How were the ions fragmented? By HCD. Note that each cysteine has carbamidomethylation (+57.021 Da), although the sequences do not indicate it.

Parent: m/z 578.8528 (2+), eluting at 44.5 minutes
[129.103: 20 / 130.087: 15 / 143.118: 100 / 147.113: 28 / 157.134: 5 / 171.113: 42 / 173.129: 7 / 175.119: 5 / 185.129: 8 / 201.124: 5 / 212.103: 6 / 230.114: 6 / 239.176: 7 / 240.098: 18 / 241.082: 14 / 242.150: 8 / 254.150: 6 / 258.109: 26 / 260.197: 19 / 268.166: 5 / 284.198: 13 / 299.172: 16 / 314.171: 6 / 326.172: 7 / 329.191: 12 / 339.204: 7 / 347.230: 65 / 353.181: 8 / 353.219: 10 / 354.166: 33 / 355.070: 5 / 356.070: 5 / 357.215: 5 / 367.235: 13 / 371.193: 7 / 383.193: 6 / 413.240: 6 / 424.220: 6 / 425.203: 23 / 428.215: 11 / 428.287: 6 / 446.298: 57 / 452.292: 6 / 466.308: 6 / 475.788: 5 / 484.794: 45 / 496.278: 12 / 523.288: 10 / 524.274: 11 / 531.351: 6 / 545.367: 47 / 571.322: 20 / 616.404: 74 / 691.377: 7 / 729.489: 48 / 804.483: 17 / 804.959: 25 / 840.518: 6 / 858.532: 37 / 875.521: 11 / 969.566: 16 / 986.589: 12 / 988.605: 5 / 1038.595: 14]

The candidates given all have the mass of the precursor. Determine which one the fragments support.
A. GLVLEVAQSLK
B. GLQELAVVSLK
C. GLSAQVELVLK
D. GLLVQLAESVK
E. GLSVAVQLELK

B, sequence GLQELAVVSLK. Number of matched b and y ions: 5 for A, 12 for B, 4 for C, 4 for D and 5 for E.

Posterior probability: 0.99
Annotation:
- a2, 143.118
- y6, 616.404
- y3, 347.230
- y4, 446.298
- y7, 729.489
- y5, 545.367
- y9-H2O^2, 484.794
- b2, 171.113
- y8, 858.532
- y1, 147.113
- internal QE, 258.109
- y1-H2O, 129.103
- y2, 260.197
- internal QE-H2O, 240.098
- b3, 299.172
- y9-NH3, 969.566
- y1-NH3, 130.087
- internal LAV, 284.198
- y9, 986.589
- b4, 428.215
- b5-NH3, 524.274
- b5-H2O, 523.288
- internal LQ, 242.150
- internal LA, 185.129
- internal LQE-H2O, 353.181
- internal LQE, 371.193
- internal SL-CO, 173.129
- y8-H2O, 840.518
- y4-H2O, 428.287
- internal ELAV, 413.240
- internal QE-CO, 230.114
- internal ELA, 314.171
- internal AVVS, 357.215
- internal LA-CO, 157.134
- internal SL, 201.124